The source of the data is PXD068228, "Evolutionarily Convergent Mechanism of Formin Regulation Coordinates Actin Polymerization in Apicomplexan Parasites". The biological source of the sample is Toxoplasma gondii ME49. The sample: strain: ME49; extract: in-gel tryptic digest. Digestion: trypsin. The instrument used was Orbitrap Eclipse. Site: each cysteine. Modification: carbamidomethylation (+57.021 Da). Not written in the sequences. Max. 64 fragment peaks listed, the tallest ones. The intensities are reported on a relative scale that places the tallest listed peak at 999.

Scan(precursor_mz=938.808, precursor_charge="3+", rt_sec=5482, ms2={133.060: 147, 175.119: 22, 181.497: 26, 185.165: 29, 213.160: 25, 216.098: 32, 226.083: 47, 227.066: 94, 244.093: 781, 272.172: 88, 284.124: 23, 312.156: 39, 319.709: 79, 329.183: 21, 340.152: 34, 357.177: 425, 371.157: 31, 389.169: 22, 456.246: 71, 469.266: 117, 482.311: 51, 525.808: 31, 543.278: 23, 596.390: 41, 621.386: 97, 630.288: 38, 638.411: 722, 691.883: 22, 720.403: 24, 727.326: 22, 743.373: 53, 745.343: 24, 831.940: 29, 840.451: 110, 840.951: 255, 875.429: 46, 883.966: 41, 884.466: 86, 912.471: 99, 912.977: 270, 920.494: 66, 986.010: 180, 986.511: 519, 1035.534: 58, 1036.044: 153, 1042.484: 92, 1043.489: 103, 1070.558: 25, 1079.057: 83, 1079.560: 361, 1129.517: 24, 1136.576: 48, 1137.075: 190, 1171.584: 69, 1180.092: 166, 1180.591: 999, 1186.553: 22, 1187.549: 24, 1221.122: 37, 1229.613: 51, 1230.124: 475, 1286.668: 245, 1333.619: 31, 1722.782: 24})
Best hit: DQLVSDSVFGSPGSGPAYLPSDPLRPR
Assignment confidence: 99%
Formula: C124H192N34O41; Share of listed intensity explained: 48%; Bonds covered: 15 of 26; Species: Toxoplasma gondii; Precursor neutral mass: 2813.402 Da
Ion assignments: 244.09: b2, 638.41: y5, 357.18: b3, 986.01: y19(2+), 1180.09: y23(2+), 469.27: y8(2+), 840.45: y16(2+), 912.47: y18(2+), 621.39: y5-NH3, 227.07: b2-NH3, 272.17: y2, 884.47: y17(2+) M+1, 1079.06: y21(2+), 319.71: y5(2+), 456.25: b4, 1171.58: y23-NH3(2+), 920.49: y8-NH3, 1035.53: y20(2+), 1229.61: y24(2+), 1136.58: y22(2+), 226.08: b2-H2O, 883.97: y17(2+), 1221.12: y24-NH3(2+), 340.15: b3-NH3, 216.10: a2, 525.81: y9(2+), 185.17: int. LV-CO, 831.94: y16-NH3(2+), 1070.56: y21-NH3(2+), 213.16: int. LV, 745.34: b7, 543.28: b5, 727.33: b7-H2O, 175.12: y1, 389.17: int. VSDS, 329.18: a3